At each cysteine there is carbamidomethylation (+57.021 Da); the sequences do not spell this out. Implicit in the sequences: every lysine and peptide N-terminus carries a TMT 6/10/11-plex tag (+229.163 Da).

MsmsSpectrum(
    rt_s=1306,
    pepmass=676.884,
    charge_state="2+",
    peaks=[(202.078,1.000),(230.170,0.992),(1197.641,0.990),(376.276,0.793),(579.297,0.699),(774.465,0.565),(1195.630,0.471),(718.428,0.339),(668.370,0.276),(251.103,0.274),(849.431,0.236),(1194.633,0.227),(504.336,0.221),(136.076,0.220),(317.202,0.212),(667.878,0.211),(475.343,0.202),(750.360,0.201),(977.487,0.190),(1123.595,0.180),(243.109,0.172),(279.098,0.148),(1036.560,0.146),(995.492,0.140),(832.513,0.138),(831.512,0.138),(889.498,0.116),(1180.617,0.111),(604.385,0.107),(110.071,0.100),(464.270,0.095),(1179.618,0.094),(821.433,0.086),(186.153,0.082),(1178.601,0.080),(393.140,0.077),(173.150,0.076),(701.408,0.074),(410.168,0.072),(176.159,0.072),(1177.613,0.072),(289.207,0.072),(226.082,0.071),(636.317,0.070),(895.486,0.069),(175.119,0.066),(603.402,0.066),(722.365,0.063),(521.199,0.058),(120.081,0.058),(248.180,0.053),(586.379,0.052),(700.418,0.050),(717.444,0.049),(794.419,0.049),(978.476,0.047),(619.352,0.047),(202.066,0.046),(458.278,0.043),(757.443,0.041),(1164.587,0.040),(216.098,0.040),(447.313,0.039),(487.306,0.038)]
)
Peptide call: SFDGNVQK 99%
Modified residues: only the fixed ones
Formula: C54[13C]8H99N13[15N]2O18
Intensity explained: 47%
Protein match: DUF1573 domain-containing protein (EU348_01980, A0A411DHZ0)
Residues: 138-145
Cleavage: one end was not made by the enzyme
Peaks accounted for: intact tag at 230.170, y1 at 376.276, b3 at 579.297, y5 at 774.465, prec-NH3++ at 668.370, b6 at 849.431, y2 at 504.336, b1 at 317.202, prec-H2O++ at 667.878, b5 at 750.360, b7 at 977.487, y7 at 1036.560, y6 at 889.498, b2 at 464.270, a6 at 821.433, a1 at 289.207, b4 at 636.317, y3 at 603.402, a5 at 722.365, imm F at 120.081, y3-NH3 at 586.379, y4-NH3 at 700.418, y4 at 717.444, y5-NH3 at 757.443, y2-NH3 at 487.306

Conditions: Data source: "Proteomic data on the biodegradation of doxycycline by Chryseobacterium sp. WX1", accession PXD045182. The sample was sourced from Chryseobacterium sp. P567. Sample details: strain: WX1; material: cells; time: 24 h; medium: doxycycline degradation medium. Cleavage enzyme: trypsin. For these measurements the instrument was Orbitrap Exploris 480 and fragmentation was done by HCD.